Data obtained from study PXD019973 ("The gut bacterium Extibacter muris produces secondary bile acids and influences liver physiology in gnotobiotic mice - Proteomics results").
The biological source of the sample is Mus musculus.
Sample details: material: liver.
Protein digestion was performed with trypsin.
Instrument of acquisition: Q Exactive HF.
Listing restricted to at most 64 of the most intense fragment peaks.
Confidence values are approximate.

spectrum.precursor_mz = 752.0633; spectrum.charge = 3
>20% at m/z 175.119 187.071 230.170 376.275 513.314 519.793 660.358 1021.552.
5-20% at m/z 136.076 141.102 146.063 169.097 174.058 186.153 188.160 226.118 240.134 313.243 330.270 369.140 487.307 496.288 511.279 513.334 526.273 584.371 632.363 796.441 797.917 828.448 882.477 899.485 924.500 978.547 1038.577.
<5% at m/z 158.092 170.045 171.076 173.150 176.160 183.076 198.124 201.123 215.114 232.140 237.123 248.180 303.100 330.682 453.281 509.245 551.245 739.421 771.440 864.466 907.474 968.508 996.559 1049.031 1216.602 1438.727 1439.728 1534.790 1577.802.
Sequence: (+42.01)-MEK(+229.16)PAASTEPQGSRPALGR
Match confidence: high, 99%
Modified residues: acetylation on the N-terminus and a TMT 6/10/11-plex tag on K3 | Formula: C92[13C]4H161N28[15N]O31S | Theoretical neutral mass: 2253.1739 Da | Share of listed intensity explained: 70% | Protein: START domain-containing protein 10 (Stard10, Q9JMD3) | Location: 1-19 | Species: Mus musculus
Ion assignments:
175.119	y1
232.140	y2
513.314	y5
1038.577	y10
519.793	y10^2+
797.917	y16^2+
174.058	b1
303.100	b2
660.358	b3
330.682	b3^2+
828.448	b5
899.485	b6
1216.602	b9
158.092	y1-NH3
215.114	y2-NH3
496.288	y5-NH3
739.421	y7-NH3
796.441	y8-NH3
924.500	y9-NH3
1021.552	y10-NH3
511.279	y10-NH3^2+
1577.802	y16-NH3
968.508	b7-H2O
146.063	a1
632.363	a3
141.102	PA-CO internal
169.097	PA internal
198.124	PQ-CO internal
226.118	PQ internal
240.134	PAA internal
487.307	EK(+229.16) internal
526.273	PQGSR internal
230.170	whole tag